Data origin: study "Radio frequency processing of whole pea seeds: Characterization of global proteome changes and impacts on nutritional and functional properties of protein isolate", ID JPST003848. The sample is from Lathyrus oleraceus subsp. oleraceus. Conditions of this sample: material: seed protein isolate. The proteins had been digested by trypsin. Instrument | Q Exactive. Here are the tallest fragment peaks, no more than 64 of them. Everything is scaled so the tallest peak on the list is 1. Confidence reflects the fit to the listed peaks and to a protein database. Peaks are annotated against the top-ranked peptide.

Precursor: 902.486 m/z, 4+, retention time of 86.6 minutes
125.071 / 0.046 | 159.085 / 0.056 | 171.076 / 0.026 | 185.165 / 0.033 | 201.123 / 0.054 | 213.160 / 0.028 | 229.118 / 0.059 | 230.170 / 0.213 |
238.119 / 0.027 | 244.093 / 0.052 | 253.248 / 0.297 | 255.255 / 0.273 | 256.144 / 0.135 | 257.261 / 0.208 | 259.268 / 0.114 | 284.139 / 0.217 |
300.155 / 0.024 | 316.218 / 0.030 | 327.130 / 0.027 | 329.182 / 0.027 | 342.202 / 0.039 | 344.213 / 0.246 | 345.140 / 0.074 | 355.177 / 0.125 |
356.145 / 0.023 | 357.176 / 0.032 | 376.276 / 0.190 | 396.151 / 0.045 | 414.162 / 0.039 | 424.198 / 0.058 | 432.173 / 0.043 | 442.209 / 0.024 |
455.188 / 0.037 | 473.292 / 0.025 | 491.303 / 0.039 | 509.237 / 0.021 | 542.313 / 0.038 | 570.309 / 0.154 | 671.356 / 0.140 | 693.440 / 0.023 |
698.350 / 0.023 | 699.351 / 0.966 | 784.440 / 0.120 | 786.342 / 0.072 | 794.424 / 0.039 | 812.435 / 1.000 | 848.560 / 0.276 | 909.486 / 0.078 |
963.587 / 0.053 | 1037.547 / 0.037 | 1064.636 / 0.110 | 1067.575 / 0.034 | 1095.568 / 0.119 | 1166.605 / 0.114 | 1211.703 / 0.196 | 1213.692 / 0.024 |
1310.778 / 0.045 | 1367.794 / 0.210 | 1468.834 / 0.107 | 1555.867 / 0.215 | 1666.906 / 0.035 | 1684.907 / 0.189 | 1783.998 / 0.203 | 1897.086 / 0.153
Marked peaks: 812.435 b(5); 699.351 b(4); 848.560 y(3); 344.213 b(1); 284.139 internal PW; 1555.867 y(10); 230.170 cleaved tag; 1367.794 y(8); 1783.998 y(12); 1211.703 y(6); 376.276 y(1); 1684.907 y(11); 570.309 b(3); 671.356 a(4); 256.144 internal PW-CO; 355.177 internal PWA; 784.440 a(5); 1095.568 b(7); 1166.605 b(8); 1064.636 y(5); 1468.834 y(9); 909.486 b(6); 345.140 internal TGAD; 229.118 internal DI; 201.123 internal DI-CO; 963.587 y(4); 244.093 internal GAD; 1310.778 y(7); 794.424 b(5)-H2O; 491.303 y(2); 342.202 internal DII; 542.313 a(3); 1666.906 y(11)-H2O; 1067.575 a(7); 185.165 internal IV-CO; 357.176 internal GADI; 316.218 a(1); 213.160 internal IV; 473.292 y(2)-H2O; 300.155 internal ADI; 442.209 internal PWAS; 356.145 internal PEE
Best hit: [TMT6plex]-NPEEIPWASTGADIIVESTGVFTDK[TMT6plex]DK[TMT6plex]
Reliability: 99%
Bond coverage: 19 of 26
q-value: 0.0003
Order not shown by the fragments: P2-E3, S9-I15